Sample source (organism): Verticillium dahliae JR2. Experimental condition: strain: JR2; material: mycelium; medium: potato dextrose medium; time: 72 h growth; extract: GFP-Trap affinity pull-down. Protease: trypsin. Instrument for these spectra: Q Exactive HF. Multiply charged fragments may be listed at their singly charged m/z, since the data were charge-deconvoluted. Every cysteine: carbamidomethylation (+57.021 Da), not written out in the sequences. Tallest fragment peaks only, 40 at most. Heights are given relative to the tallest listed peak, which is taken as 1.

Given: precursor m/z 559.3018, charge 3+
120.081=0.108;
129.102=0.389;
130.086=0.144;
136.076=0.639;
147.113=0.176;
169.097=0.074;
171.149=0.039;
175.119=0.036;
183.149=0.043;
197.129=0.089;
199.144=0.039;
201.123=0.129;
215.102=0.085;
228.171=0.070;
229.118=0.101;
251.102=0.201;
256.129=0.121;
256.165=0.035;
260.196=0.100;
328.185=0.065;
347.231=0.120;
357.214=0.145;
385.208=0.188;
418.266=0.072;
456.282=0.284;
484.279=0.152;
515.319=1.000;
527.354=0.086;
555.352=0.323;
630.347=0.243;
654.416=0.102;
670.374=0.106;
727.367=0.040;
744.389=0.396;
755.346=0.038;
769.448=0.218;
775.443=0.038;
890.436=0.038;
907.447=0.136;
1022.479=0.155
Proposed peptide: VKEVVVDYNDPASLK (99%)
Precursor mass error: +0.4 ppm
Explained intensity: 84%
Bonds covered: 13 of 14
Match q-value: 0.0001
Measured neutral mass: 1674.884 Da
Identified fragments: 515.319 [y5], 136.076 [immonium Y], 744.389 [y7], 129.102 [y1-H2O], 555.352 [b5], 456.282 [b4], 630.347 [y6], 769.448 [b7], 147.113 [y1], 1022.479 [y9], 357.214 [b3], 130.086 [y1-NH3], 907.447 [y8], 201.123 [y4-NH3(2+)], 256.129 [internal PAS], 347.231 [y3], 654.416 [b6], 229.118 [internal EV], 260.196 [y2], 527.354 [a5], 215.102 [internal VD], 169.097 [internal PA], 418.266 [y4], 228.171 [b2], 328.185 [internal EVV], 727.367 [y7-NH3], 199.144 [internal VV], 171.149 [internal VV-CO], 890.436 [y8-NH3]